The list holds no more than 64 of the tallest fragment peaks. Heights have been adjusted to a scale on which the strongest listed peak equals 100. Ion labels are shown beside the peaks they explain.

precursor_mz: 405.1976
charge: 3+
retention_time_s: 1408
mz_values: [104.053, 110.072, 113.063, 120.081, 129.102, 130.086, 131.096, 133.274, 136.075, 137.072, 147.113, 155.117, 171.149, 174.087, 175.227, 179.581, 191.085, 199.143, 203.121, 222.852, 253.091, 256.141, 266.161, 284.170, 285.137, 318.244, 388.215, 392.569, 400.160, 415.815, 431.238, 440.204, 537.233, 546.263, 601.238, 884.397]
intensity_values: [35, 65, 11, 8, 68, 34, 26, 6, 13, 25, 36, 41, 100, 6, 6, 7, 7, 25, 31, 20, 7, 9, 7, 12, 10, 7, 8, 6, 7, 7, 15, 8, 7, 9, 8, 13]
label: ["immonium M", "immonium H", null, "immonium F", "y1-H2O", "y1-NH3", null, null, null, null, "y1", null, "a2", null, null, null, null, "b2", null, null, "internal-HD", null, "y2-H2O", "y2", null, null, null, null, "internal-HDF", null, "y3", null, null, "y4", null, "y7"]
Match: VVMSNHDFHK
Estimated confidence: almost certain
Competing matches: none
Modifications: none
Chemical formula: C53H80N16O15S
Share of listed intensity explained: 62%
From protein: 3-dehydroquinate dehydratase (aroD, Q8X5X7)
Location: 138-147

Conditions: Sampled organism(s): Escherichia coli. Benchmarking study for the cross-linked peptide search engine pLink 2 using 15N metabolically labeled datasets. This run belongs to the E. coli disulfide (SS) dataset: periplasmic proteins from unlabeled and 15N-labeled E. coli cells mixed 1:1, used to evaluate identification precision of native disulfide cross-links. Conditions of this sample: material: periplasmic proteins; medium: M9 medium; mixed: unlabeled and 15N-labeled cells; fraction: 7. The digestion used trypsin. The fragmentation method was HCD, and the measurements were made on Q Exactive.